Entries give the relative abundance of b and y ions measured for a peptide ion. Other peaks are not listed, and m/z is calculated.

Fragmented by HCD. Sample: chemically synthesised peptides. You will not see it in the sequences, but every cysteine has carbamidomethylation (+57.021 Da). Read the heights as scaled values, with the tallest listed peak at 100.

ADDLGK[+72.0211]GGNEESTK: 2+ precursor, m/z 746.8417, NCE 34
147.113 13 y1+
187.071 17 b2+
248.160 7 y2+
302.098 78 b3+
335.193 18 y3+
415.182 3 b4+
464.235 10 y4+
472.204 5 b5+
511.243 5 y9++
539.754 1 y10++
593.278 6 y5+
596.296 2 y11++
672.320 3 b6+
707.321 5 y6+
764.342 16 y7+
821.364 100 y8+
1021.480 22 y9+
1078.501 70 y10+
1191.585 5 y11+
1306.612 3 y12+

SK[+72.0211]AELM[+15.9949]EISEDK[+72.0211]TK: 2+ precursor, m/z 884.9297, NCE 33
147.113 16 y1+
248.160 10 y2+
288.155 100 b2+
359.193 73 b3+
448.277 34 y3+
488.235 34 b4+
563.304 26 y4+
601.319 10 b5+
692.346 17 y5+
779.378 79 y6+
892.462 40 y7+
1021.505 39 y8+
1168.540 32 y9+
1281.624 20 y10+
1410.667 21 y11+
1481.704 24 y12+

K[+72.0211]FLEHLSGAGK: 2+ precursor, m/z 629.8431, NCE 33
147.113 24 y1+
204.134 39 y2+
275.171 13 y3+
332.193 21 y4+
335.188 7 y7++
348.192 61 b2+
399.709 5 y8++
419.225 61 y5+
456.251 12 y9++
461.276 31 b3+
492.761 4 b8++
529.785 16 y10++
532.309 38 y6+
590.318 7 b4+
669.368 57 y7+
727.377 23 b5+
798.410 55 y8+
840.461 18 b6+
911.495 100 y9+
927.493 8 b7+
984.515 11 b8+
1055.552 15 b9+
1058.563 38 y10+
1112.573 9 b10+

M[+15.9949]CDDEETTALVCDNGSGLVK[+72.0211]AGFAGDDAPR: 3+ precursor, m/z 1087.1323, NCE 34
175.119 20 y1+
272.172 38 y2+
343.209 72 y3+
458.236 40 y4+
573.263 7 y5+
630.284 48 y6+
701.321 51 y7+
848.390 26 y8+
905.411 100 y9+
976.448 73 y10+
1176.564 31 y11+

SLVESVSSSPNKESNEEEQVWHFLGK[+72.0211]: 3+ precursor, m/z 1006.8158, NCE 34
110.071 32 y1++
201.123 100 b2+
219.134 23 y1+
276.155 53 y2+
300.192 31 b3+
389.239 10 y3+
429.234 8 b4+
673.367 32 y5+
859.446 15 y6+
1072.008 11 y17++
1295.606 14 y22++

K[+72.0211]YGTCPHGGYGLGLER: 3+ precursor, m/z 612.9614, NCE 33
175.119 18 y1+
304.162 3 y2+
364.187 10 b2+
417.246 2 y3+
421.208 8 b3+
474.267 11 y4+
487.213 2 b8++
522.256 2 b4+
529.773 44 y10++
578.299 45 y11++
587.351 4 y5+
644.373 15 y6+
737.349 8 y14++
807.436 11 y7+
864.457 25 y8+
921.479 100 y9+
1058.538 25 y10+
1155.591 64 y11+

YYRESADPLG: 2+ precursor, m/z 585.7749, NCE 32
189.123 3 y2+
286.176 14 y3+
443.190 10 b7++
483.235 2 b3+
491.717 7 b8++
612.278 1 b4+
699.310 2 b5+
770.347 10 b6+
844.416 1 y8+
885.374 100 b7+
982.427 12 b8+

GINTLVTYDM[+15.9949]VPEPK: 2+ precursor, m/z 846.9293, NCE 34
147.113 21 y1+
171.113 22 b2+
244.166 73 y2+
285.156 15 b3+
386.203 30 b4+
470.261 100 y4+
499.287 5 b5+
569.329 10 y5+
598.356 5 b6+
699.404 36 b7+
716.365 9 y6+
831.392 16 y7+
994.455 7 y8+
1095.503 47 y9+
1194.571 47 y10+
1307.655 9 y11+

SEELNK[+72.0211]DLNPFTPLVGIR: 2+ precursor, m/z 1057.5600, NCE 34
175.119 10 y1+
217.082 16 b2+
288.203 2 y2+
345.224 16 y3+
346.124 18 b3+
444.293 6 y4+
459.209 4 b4+
557.377 1 y5+
573.251 5 b5+
654.430 45 y6+
755.477 12 y7+
773.368 8 b6+
888.395 3 b7+
902.546 6 y8+
999.599 100 y9+
1001.479 3 b8+
1113.641 36 y10+
1115.521 1 b9+
1226.726 21 y11+
1341.753 28 y12+
1541.869 9 y13+
1655.911 7 y14+